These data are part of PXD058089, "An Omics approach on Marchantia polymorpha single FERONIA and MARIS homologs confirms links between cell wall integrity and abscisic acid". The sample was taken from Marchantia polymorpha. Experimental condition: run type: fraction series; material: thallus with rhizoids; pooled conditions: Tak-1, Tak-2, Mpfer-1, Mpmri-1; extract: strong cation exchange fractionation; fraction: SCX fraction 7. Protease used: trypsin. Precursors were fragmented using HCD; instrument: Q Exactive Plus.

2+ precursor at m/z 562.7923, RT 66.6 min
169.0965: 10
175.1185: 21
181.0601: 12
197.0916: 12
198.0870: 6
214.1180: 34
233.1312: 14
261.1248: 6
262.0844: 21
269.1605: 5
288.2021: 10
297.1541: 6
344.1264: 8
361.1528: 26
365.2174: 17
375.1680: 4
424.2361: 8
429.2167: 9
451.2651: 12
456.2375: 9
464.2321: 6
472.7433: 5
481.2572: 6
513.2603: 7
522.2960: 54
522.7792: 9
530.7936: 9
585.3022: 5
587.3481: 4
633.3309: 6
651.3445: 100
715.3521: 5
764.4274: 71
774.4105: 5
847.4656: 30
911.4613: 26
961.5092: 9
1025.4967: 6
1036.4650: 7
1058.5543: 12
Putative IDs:
- VNM[Oxidation]IEAYLR, 0.99
Elemental formula: C49H81N13O15S
Precursor error: +0.4 ppm
Share of listed intensity explained: 73%
Bonds covered: 7 of 8
Ion assignments:
| m/z | ion |
|---|---|
| 175.1185 | y1 |
| 197.0916 | b2-NH3 |
| 214.1180 | b2 |
| 233.1312 | internal-M[Oxidation]I-CO |
| 261.1248 | internal-M[Oxidation]I |
| 262.0844 | internal-NM[Oxidation] |
| 288.2021 | y2 |
| 297.1541 | b3-CH4SO |
| 344.1264 | b3-NH3 |
| 361.1528 | b3 |
| 375.1680 | internal-NM[Oxidation]I |
| 424.2361 | y7-CH4SO^2+ |
| 451.2651 | y3 |
| 456.2375 | y7^2+ |
| 481.2572 | y8-CH4SO^2+ |
| 513.2603 | y8^2+ |
| 530.7936 | p-CH4SO^2+ |
| 633.3309 | y5-H2O |
| 651.3445 | y5 |
| 764.4274 | y6 |
| 847.4656 | y7-CH4SO |
| 911.4613 | y7 |
| 961.5092 | y8-CH4SO |
| 1025.4967 | y8 |